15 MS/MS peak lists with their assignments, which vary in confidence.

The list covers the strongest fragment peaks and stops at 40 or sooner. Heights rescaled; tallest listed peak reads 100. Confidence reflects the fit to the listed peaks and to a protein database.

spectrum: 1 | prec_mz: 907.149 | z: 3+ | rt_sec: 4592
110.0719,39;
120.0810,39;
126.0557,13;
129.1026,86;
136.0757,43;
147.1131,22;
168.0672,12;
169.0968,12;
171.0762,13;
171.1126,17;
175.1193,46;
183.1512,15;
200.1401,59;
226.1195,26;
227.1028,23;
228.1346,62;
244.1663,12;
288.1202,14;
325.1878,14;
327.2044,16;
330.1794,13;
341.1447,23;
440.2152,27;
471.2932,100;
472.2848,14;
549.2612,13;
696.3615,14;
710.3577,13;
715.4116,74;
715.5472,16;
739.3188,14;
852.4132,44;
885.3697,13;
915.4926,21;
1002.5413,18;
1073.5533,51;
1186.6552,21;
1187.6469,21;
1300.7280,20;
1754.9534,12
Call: NIVHC[Carbamidomethyl]DLKPENVLLASAEPFPQVK as its M+1 isotope (prob. 0.90)
Formula: C122H196N32O36S; Monoisotopic mass: 2717.4211 Da; Bond coverage: 12 of 23; Source protein: Serine/threonine-protein kinase D3 (PRKD3, O94806); Position in protein: 694-717
Assigned peaks:
y1+	147.1131
y4+	471.2932
y6+	715.4116
y8+	915.4926
y9+	1002.5413
y10+	1073.5533
y11+	1186.6552
b2+	228.1346
b3+	327.2044
b6+	739.3188
b7+	852.4132
b12++	710.3577
y1-H2O+	129.1026
a2+	200.1401
internal PQ	226.1195
internal PE	227.1028
internal SAE	288.1202
internal PQV	325.1878
internal PEN	341.1447
internal PENV	440.2152
imm. H	110.0719
imm. F	120.0810

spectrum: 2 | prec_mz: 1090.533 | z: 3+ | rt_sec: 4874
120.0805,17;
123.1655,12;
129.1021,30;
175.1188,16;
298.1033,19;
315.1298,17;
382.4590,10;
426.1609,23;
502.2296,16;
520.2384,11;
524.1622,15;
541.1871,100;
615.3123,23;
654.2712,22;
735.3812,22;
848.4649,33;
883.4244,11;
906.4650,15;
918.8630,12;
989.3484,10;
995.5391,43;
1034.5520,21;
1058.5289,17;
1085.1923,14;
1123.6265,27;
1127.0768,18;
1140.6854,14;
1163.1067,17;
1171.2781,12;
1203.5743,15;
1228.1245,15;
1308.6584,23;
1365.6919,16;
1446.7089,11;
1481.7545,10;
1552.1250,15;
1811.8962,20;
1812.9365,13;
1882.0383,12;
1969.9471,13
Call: [Gln->pyro-Glu]-QDAQDLYEAGEKKWGTDEVKFLTVLC[Carbamidomethyl]SR (prob. 0.90)
Formula: C144H221N37O48S; Monoisotopic mass: 3268.5710 Da; Bond coverage: 10 of 27; Source protein: Annexin A4 (ANXA4, P09525); Position in protein: 173-200
Assigned peaks:
y1+	175.1188
y6+	735.3812
y7+	848.4649
y8+	995.5391
y9+	1123.6265
y19++	1127.0768
y22++	1308.6584
b3+	298.1033
b4+	426.1609
b5+	541.1871
b6+	654.2712
b5-NH3+	524.1622
internal DAQ	315.1298
internal QDLY	520.2384
imm. F	120.0805

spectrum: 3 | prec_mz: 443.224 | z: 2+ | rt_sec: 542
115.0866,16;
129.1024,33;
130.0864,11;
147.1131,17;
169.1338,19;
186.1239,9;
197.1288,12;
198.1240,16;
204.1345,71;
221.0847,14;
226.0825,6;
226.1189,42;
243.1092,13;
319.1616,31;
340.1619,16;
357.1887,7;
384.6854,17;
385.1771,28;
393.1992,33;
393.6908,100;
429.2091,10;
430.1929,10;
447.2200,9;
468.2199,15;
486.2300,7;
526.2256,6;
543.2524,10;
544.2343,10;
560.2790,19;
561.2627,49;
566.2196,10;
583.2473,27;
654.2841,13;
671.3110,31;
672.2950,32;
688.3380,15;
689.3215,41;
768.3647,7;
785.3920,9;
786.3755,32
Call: VPQNQN[Deamidated]GK (prob. 0.99)
Formula: C36H60N12O14; Monoisotopic mass: 884.4352 Da; Bond coverage: 7 of 7; Source protein: Nucleolin (NCL, P19338); Position in protein: 514-521
Assigned peaks:
y1+	147.1131
y2+	204.1345
y3+	319.1616
y4+	447.2200
y5+	561.2627
y6+	689.3215
y7+	786.3755
y7++	393.6908
b2+	197.1288
y1-H2O+	129.1024
y1-NH3+	130.0864
y2-H2O+	186.1239
y4-H2O+	429.2091
y4-NH3+	430.1929
y5-NH3+	544.2343
y6-NH3+	672.2950
y7-NH3++	385.1771
a2+	169.1338
internal PQ-CO	198.1240
internal PQ	226.1189
internal QN	243.1092
internal PQN	340.1619
internal PQNQ	468.2199
internal PQNQN[Deamidated]	583.2473

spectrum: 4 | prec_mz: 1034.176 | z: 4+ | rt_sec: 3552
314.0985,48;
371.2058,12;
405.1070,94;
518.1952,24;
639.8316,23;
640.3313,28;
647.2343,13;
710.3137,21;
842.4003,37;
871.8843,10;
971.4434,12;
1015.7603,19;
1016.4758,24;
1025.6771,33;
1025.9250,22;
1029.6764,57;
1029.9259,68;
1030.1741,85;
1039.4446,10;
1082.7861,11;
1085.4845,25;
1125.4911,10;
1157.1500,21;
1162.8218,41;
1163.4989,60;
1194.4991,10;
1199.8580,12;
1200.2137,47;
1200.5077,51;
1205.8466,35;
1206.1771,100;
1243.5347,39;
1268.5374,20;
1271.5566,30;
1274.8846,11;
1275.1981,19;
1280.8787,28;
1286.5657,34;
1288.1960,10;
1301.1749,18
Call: DC[Carbamidomethyl]ELENQEAHEQDGNDELKDSEEFGENEEENVHSK as its M+1 isotope (prob. 0.80) / DC[Carbamidomethyl]ELENQEAHEQDGN[Deamidated]DELKDSEEFGENEEENVHSK (prob. 0.10)
Source protein: SAFB-like transcription modulator (SLTM, Q9NWH9); Position in protein: 106-140
Assigned peaks (best match):
y3+	371.2058
y7+	842.4003
y8+	971.4434
y9+	1085.4845
y11+	1271.5566
y30+++	1162.8218
y31+++	1205.8466
y32+++	1243.5347
y33+++	1286.5657
b3+	405.1070
b4+	518.1952
b5+	647.2343
p-NH3++++	1029.6764
p-NH3++++ 13C	1029.9259
p-NH3++++ 13C2	1030.1741
y31+++ 13C	1206.1771

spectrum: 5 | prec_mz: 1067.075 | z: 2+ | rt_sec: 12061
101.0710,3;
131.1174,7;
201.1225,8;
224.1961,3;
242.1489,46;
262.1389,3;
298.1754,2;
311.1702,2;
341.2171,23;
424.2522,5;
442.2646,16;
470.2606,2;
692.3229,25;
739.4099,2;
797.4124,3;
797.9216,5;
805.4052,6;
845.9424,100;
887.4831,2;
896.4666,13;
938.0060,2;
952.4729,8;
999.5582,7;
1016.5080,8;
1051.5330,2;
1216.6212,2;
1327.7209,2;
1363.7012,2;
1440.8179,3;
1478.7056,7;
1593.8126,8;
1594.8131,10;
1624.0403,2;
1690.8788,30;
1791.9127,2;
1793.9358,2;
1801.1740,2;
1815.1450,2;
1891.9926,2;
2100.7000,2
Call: IQVTPPGFQLVFLPFADDK as its M+1 isotope (prob. 0.90)
Formula: C103H154N22O27; Monoisotopic mass: 2131.1354 Da; Bond coverage: 9 of 18; Source protein: X-ray repair cross-complementing protein 6 (XRCC6, P12956); Position in protein: 425-443
Assigned peaks:
y2+	262.1389
y6+	692.3229
y7+	805.4052
y8+	952.4729
y9+	1051.5330
y14+	1593.8126
y14++	797.4124
y15+	1690.8788
y15++	845.9424
y16+	1791.9127
y16++	896.4666
b2+	242.1489
b3+	341.2171
b4+	442.2646
b13+	1440.8179
b4-H2O+	424.2522
internal VT	201.1225
internal VTP	298.1754
imm. Q	101.0710
y14+ 13C	1594.8131

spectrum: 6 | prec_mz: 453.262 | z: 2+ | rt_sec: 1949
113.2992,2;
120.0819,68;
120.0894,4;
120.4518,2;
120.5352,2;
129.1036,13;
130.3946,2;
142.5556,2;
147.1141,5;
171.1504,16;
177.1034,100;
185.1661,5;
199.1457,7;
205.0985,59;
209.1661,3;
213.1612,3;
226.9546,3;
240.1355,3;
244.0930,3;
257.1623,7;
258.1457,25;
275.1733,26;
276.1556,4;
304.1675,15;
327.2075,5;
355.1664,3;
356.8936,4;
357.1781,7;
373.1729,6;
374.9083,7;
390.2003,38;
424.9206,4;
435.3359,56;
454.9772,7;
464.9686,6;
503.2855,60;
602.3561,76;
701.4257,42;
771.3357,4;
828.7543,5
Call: GFVVIN[Deamidated]QK (prob. 0.98)
Formula: C42H68N10O12; Monoisotopic mass: 904.5018 Da; Bond coverage: 6 of 7
Assigned peaks:
y1+	147.1141
y2+	275.1733
y3+	390.2003
y4+	503.2855
y5+	602.3561
y6+	701.4257
b2+	205.0985
b3+	304.1675
y1-H2O+	129.1036
y2-H2O+	257.1623
y2-NH3+	258.1457
y3-NH3+	373.1729
a2+	177.1034
internal VV-CO	171.1504
internal VI-CO	185.1661
internal VV	199.1457
internal VI	213.1612
internal N[Deamidated]Q	244.0930
internal IN[Deamidated]Q	357.1781
imm. F	120.0819

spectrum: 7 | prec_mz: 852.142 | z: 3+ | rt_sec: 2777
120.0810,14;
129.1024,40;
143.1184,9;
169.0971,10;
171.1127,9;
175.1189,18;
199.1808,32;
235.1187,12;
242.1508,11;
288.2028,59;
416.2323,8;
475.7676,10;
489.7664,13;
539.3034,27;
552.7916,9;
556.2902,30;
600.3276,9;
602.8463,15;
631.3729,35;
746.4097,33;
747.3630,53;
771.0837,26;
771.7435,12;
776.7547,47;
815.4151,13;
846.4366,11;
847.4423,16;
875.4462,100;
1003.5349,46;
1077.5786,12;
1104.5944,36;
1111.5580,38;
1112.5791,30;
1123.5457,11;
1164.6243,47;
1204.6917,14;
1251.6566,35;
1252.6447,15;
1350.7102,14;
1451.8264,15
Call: LLPHIRGNVGFVFTKEDLTEIR (prob. 0.90)
Formula: C117H188N32O32; Monoisotopic mass: 2553.4067 Da; Bond coverage: 10 of 21; Source protein: Large ribosomal subunit protein uL10 (RPLP0, P05388); Position in protein: 78-99
Assigned peaks:
y1+	175.1189
y2+	288.2028
y5+	631.3729
y6+	746.4097
y7+	875.4462
y8+	1003.5349
y9+	1104.5944
y9++	552.7916
y10+	1251.6566
y11+	1350.7102
y20++	1164.6243
y20+++	776.7547
b11+	1204.6917
b11++	602.8463
a2+	199.1808
internal PH	235.1187
imm. F	120.0810

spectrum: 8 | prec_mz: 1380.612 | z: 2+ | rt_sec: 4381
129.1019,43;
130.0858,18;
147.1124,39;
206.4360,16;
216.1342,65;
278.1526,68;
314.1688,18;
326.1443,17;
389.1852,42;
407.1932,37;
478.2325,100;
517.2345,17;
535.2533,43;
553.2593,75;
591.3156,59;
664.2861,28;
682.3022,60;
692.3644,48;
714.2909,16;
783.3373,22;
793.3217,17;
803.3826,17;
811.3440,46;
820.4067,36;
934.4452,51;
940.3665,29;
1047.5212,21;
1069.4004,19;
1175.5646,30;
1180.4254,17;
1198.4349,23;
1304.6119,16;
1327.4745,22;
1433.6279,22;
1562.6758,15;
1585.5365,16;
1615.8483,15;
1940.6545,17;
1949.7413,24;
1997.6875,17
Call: [Gln->pyro-Glu]-QPSKEEEEEEEEEQLNQTLAEMK (prob. 0.90)
Formula: C113H178N28O50S; Monoisotopic mass: 2759.1967 Da; Bond coverage: 9 of 22; Source protein: pre-rRNA 2'-O-ribose RNA methyltransferase FTSJ3 (FTSJ3, Q8IY81); Position in protein: 354-376
Assigned peaks:
y1+	147.1124
y2+	278.1526
y3+	407.1932
y4+	478.2325
y5+	591.3156
y6+	692.3644
b5+	553.2593
b6+	682.3022
b7+	811.3440
y1-H2O+	129.1019
y1-NH3+	130.0858
y3-H2O+	389.1852
b5-H2O+	535.2533
b6-H2O+	664.2861
internal SK	216.1342
internal LAE	314.1688

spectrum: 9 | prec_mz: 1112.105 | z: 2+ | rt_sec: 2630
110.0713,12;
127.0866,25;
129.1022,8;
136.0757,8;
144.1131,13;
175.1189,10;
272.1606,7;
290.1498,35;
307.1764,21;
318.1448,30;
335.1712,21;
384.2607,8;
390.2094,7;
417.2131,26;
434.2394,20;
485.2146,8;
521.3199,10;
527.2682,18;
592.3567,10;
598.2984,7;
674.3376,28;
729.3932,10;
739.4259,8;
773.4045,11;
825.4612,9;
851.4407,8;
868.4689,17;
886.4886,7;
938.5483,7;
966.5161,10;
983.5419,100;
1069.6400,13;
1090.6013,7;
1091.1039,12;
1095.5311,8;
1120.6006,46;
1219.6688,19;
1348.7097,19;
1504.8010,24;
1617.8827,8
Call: [Carbamyl]-KYVATLGVEVHPLVFHTNR (prob. 0.99)
Formula: C102H159N29O27; Monoisotopic mass: 2222.1960 Da; Bond coverage: 14 of 18; Source protein: GTP-binding nuclear protein Ran (RAN, P62826); Position in protein: 38-56
Assigned peaks:
y1+	175.1189
y3+	390.2094
y4+	527.2682
y5+	674.3376
y6+	773.4045
y7+	886.4886
y8+	983.5419
y9+	1120.6006
y10+	1219.6688
y11+	1348.7097
y13+	1504.8010
y14+	1617.8827
b2+	335.1712
b3+	434.2394
y8-NH3+	966.5161
b2-NH3+	318.1448
b3-NH3+	417.2131
a1+	144.1131
a2+	307.1764
internal VAT	272.1606
imm. H	110.0713
imm. Y	136.0757

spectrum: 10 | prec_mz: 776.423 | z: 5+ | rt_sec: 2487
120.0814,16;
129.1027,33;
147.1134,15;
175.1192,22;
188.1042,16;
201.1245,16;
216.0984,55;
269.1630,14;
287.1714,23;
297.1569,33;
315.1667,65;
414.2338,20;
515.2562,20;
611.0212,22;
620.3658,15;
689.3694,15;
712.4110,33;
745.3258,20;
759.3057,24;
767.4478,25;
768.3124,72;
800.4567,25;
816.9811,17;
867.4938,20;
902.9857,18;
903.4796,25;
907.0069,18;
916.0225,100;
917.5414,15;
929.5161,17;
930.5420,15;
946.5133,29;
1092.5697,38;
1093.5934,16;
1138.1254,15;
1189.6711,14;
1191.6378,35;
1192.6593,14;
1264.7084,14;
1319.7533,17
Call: NTVVPTKKSQIFSTASDNQPTVTIKVYEGERPLTK as its M+1 isotope (prob. 0.90)
Formula: C171H282N46O56; Monoisotopic mass: 3876.0633 Da; Bond coverage: 14 of 34; Source protein: Endoplasmic reticulum chaperone BiP (HSPA5, P11021); Position in protein: 440-474
Assigned peaks:
y1+	147.1134
y7+	800.4567
y8+	929.5161
y9+	1092.5697
y10+	1191.6378
y11+	1319.7533
y13++	767.4478
y14++	816.9811
y15++	867.4938
y16++	916.0225
y16+++	611.0212
b2+	216.0984
b3+	315.1667
b4+	414.2338
b17++	902.9857
y1-H2O+	129.1027
y16-H2O++	907.0069
b3-H2O+	297.1569
a2+	188.1042
a3+	287.1714
internal TV	201.1245
imm. F	120.0814
b17++ 13C	903.4796

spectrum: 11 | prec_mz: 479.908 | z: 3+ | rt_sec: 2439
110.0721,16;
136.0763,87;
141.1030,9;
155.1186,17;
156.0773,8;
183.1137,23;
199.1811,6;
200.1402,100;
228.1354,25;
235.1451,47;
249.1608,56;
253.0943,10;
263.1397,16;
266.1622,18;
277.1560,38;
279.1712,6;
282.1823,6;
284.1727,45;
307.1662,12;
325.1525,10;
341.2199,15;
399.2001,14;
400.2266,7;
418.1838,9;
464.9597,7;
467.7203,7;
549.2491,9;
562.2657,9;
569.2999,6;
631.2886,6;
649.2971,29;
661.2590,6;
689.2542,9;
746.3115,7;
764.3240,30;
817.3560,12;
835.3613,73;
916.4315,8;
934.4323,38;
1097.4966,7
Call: NLLYVADSYN[Deamidated]HK (prob. 0.99)
Formula: C65H96N16O21; Monoisotopic mass: 1436.6936 Da; Bond coverage: 9 of 11; Source protein: NHL repeat-containing protein 2 (NHLRC2, Q8NBF2); Position in protein: 487-498
Assigned peaks:
y2+	284.1727
y3+	399.2001
y4+	562.2657
y5+	649.2971
y5++	325.1525
y6+	764.3240
y7+	835.3613
y7++	418.1838
y8+	934.4323
y8++	467.7203
y9+	1097.4966
y9++	549.2491
b2+	228.1354
b3+	341.2199
y2-H2O+	266.1622
y5-H2O+	631.2886
y6-H2O+	746.3115
y7-H2O+	817.3560
a2+	200.1402
internal YV-CO	235.1451
internal LY-CO	249.1608
internal N[Deamidated]H	253.0943
internal YV	263.1397
internal LY	277.1560
imm. H	110.0721
imm. Y	136.0763

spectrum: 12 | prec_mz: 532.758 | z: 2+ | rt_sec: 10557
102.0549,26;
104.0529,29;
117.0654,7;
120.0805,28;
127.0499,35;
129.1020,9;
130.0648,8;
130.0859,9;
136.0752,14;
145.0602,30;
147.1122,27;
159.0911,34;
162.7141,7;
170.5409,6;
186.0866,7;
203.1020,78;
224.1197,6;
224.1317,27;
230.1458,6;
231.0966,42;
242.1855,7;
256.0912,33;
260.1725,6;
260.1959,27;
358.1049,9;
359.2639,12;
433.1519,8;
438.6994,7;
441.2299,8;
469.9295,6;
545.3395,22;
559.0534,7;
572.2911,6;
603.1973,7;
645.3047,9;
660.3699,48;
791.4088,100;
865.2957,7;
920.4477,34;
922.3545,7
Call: [Carbamyl]-TEMDWVLK (prob. 0.99)
Formula: C47H73N11O15S; Monoisotopic mass: 1063.5008 Da; Bond coverage: 7 of 7; Source protein: Heterogeneous nuclear ribonucleoprotein F (HNRNPF, P52597); Position in protein: 91-98
Assigned peaks:
y1+	147.1122
y2+	260.1959
y3+	359.2639
y4+	545.3395
y5+	660.3699
y6+	791.4088
y7+	920.4477
b1+	145.0602
y1-H2O+	129.1020
y1-NH3+	130.0859
y2-H2O+	242.1855
b2-H2O+	256.0912
a1+	117.0654
internal MDW	433.1519
imm. E	102.0549
imm. M	104.0529
imm. W	159.0911

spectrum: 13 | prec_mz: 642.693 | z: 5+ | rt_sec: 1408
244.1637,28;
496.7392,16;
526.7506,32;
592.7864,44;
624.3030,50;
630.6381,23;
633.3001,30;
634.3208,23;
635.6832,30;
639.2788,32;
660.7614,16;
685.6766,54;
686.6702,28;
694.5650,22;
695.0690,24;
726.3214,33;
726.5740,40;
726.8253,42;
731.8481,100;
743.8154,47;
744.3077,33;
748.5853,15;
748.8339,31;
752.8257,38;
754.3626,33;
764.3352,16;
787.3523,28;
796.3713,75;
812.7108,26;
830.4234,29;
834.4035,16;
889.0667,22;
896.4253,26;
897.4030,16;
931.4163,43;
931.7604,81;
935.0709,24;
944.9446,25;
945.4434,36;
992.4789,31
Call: NSSQQDNSSRESPSLEDEETKKEEETPK as its M+1 isotope (prob. 0.85)
Formula: C127H206N38O59; Monoisotopic mass: 3207.4287 Da; Bond coverage: 8 of 27; Source protein: Remodeling and spacing factor 1 (RSF1, Q96T23); Position in protein: 216-243
Assigned peaks:
y2+	244.1637
y12++	731.8481
y13++	796.3713
y15++	896.4253
y16++	944.9446
y19+++	754.3626
y24+++	931.4163
b12++	660.7614
b14++	752.8257
y13-H2O++	787.3523
b14-H2O++	743.8154
b14-NH3++	744.3077
y16++ 13C	945.4434

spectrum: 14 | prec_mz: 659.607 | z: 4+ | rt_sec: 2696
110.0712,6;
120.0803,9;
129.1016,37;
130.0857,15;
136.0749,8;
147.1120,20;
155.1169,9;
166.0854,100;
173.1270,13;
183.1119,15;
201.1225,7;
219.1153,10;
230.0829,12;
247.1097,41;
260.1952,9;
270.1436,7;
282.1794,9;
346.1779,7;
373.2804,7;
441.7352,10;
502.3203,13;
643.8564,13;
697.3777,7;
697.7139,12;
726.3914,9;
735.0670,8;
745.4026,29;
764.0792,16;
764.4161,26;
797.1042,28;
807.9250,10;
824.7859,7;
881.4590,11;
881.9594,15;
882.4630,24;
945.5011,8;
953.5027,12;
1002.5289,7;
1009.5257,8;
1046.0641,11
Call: VM[Oxidation]VSISLKFYKELQAHGADELLK (prob. 0.99)
Formula: C120H195N29O35S; Monoisotopic mass: 2634.4091 Da; Bond coverage: 15 of 22; Source protein: Actin-related protein 2/3 complex subunit 2 (ARPC2, O15144); Position in protein: 55-77
Assigned peaks:
y1+	147.1120
y2+	260.1952
y3+	373.2804
y4+	502.3203
y7+	745.4026
y8+	882.4630
y8++	441.7352
y9+	953.5027
y13++	726.3914
y14++	807.9250
y15++	881.4590
y16++	945.5011
y18+++	697.3777
y19+++	735.0670
y20+++	764.0792
y21+++	797.1042
b2+	247.1097
b3+	346.1779
y1-H2O+	129.1016
y1-NH3+	130.0857
b2-CH4SO+	183.1119
b3-CH4SO+	282.1794
a2+	219.1153
internal SI-CO	173.1270
internal SI	201.1225
imm. H	110.0712
imm. F	120.0803
imm. Y	136.0749
y18+++ 13C	697.7139
y20+++ 13C	764.4161
y15++ 13C	881.9594

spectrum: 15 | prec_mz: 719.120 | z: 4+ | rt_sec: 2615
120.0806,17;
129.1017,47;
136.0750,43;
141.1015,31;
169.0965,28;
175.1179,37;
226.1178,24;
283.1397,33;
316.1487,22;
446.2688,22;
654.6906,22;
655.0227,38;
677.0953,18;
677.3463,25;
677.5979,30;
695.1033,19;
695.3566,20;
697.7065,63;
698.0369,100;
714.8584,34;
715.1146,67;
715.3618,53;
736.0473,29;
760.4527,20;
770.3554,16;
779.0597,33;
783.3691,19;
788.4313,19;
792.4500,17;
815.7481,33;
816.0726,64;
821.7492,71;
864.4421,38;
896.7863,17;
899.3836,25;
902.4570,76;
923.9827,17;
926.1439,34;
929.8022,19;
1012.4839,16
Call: PANKQEDEVMRAYLQQLRQETGLR (prob. 0.90)
Formula: C121H201N39O40S; Monoisotopic mass: 2872.4614 Da; Bond coverage: 11 of 23; Source protein: Actin-related protein 2/3 complex subunit 3 (ARPC3, O15145); Position in protein: 120-143
Assigned peaks:
y1+	175.1179
y4+	446.2688
y13++	788.4313
y16+++	654.6906
y17+++	697.7065
y18+++	736.0473
y19+++	779.0597
y20+++	821.7492
y21+++	864.4421
y22+++	902.4570
y22++++	677.0953
y23+++	926.1439
b2+	169.0965
b3+	283.1397
b7+	783.3691
a2+	141.1015
p-NH3++++	714.8584
imm. Y	136.0750
y16+++ 13C	655.0227
y22++++ 13C	677.3463
y22++++ 13C2	677.5979
y17+++ 13C	698.0369
p-NH3++++ 13C	715.1146
p-NH3++++ 13C2	715.3618

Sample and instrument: The sample was taken from Homo sapiens. The digesting enzyme was trypsin. Fragment ions were generated by HCD.